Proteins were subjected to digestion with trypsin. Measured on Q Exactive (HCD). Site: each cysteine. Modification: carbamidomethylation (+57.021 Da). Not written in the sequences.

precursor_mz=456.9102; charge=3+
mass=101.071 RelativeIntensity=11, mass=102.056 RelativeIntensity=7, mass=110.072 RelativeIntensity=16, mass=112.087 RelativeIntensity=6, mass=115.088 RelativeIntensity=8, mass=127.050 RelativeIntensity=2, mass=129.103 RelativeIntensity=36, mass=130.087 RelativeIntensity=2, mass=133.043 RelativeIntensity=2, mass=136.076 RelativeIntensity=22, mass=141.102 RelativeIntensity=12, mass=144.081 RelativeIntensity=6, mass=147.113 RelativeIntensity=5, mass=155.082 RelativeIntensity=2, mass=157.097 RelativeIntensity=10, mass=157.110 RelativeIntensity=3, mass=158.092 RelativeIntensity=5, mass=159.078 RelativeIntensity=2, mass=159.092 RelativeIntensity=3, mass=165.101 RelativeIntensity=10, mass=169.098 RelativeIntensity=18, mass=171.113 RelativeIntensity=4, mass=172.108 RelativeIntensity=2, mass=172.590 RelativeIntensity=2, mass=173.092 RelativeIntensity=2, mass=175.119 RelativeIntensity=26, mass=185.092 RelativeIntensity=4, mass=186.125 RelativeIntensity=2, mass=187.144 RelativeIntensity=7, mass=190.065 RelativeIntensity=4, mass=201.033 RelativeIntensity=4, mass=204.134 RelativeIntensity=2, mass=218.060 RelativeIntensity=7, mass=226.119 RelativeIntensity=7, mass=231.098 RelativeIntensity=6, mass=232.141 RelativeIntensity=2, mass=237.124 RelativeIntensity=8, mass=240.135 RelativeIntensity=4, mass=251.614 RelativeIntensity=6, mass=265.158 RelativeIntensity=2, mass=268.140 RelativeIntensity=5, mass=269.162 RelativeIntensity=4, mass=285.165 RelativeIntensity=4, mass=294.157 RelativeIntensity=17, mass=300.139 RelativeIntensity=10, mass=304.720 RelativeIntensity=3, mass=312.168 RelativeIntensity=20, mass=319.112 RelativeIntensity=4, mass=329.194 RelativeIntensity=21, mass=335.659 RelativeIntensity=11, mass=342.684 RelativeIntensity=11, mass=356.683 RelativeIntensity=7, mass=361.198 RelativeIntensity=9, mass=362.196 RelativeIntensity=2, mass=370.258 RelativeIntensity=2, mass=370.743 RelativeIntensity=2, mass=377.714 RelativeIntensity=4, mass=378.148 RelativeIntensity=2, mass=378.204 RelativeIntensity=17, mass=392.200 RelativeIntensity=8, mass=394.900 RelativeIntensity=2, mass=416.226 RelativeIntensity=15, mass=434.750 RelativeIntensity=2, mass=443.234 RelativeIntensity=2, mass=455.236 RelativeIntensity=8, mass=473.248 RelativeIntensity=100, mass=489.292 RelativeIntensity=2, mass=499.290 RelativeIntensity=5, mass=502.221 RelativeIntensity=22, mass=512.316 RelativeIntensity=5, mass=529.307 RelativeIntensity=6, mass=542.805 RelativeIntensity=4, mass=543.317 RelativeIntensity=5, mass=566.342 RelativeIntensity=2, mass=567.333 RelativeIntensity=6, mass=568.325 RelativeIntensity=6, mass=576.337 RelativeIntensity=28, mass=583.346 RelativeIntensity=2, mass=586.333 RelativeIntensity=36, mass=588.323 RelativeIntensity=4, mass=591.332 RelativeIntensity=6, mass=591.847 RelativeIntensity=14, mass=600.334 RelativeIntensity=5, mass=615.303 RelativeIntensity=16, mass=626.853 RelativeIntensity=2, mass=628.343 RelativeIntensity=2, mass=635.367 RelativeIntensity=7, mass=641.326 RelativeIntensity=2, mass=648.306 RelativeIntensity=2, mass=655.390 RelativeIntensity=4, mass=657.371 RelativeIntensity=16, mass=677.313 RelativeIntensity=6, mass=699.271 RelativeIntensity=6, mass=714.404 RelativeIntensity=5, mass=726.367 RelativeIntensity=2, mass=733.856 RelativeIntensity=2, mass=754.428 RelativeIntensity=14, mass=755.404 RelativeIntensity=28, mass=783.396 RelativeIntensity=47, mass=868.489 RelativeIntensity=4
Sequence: unknown
Neutral mass: 1367.709 Da